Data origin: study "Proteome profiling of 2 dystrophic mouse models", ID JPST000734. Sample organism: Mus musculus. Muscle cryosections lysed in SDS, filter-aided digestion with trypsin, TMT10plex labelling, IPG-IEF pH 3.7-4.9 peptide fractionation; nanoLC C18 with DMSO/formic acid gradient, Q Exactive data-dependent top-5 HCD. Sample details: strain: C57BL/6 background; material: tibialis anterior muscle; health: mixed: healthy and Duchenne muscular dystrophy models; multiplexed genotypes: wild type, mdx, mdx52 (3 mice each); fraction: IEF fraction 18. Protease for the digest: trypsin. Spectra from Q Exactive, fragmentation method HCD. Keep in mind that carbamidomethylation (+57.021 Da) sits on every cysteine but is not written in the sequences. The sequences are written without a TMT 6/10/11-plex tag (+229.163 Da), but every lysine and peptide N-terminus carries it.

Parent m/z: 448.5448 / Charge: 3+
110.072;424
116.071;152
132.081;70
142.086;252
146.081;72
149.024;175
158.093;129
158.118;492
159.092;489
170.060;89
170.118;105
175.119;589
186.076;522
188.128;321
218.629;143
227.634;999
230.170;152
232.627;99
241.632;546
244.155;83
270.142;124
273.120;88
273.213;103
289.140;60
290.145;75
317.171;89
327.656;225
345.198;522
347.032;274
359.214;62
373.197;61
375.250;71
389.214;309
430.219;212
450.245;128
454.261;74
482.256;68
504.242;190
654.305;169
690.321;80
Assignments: y1 175.119 | y2 290.145 | y3 389.214 | y4 504.242 | y5 690.321 | b1 345.198 | b2 482.256 | b2^2 241.632 | b3^2 270.142 | b4 654.305 | b4^2 327.656 | y1-NH3 158.093 | y2-NH3 273.120 | b2-H2O^2 232.627 | a2 454.261 | immonium H 110.072 | immonium W 159.092 | intact tag 230.170
Possible identities: {"DHGDWDVDR": "99%"}
Chemical formula: C54[13C]4H83N16[15N]O20
Mass error: +1.6 ppm
Explained intensity: 49%
Backbone bonds with an ion: 8 of 8
Source protein: Protein CREG1 (Creg1, O88668)
Location: 36-44
Neutral mass: 1342.613 Da